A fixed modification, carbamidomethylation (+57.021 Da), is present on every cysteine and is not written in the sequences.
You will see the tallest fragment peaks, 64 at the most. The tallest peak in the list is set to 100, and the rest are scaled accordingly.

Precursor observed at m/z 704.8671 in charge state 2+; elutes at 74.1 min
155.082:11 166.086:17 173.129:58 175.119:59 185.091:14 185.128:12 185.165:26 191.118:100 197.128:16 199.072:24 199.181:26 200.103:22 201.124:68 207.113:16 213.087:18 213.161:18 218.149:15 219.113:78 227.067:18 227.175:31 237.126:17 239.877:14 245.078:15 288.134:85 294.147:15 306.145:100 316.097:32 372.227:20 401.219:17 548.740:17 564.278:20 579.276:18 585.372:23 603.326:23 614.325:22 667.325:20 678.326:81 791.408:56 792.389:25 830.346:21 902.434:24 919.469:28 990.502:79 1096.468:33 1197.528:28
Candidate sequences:
  AFSLAQLNQM[Oxidation]AAK [secure]
Mods: oxidation on M10
Calculated monoisotopic mass: 1407.7180 Da
Matched intensity: 56%
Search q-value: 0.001
Residues whose order the peaks leave open: A1-F2, Q9-A11, A12-K13
Peak labels: LA internal at 185.128; a2 at 191.118; AQ internal at 200.103; y2-17 at 201.124; y2 at 218.149; b2 at 219.113; b3-18 at 288.134; b3 at 306.145; y4-64 at 372.227; b4-18 at 401.219; y5 at 564.278; y6-64 at 614.325; y6 at 678.326; y7 at 791.408; y8-17 at 902.434; y8 at 919.469; y9 at 990.502

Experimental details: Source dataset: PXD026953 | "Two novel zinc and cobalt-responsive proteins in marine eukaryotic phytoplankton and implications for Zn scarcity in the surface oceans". Recorded for this sample: organism: Thalassiosira pseudonana; strain: CCMP1335; material: whole cells; treatment: cobalt added (no zinc); time: log phase; medium: EDTA-buffered trace metal seawater medium. The protease here was trypsin. Acquired on Q Exactive.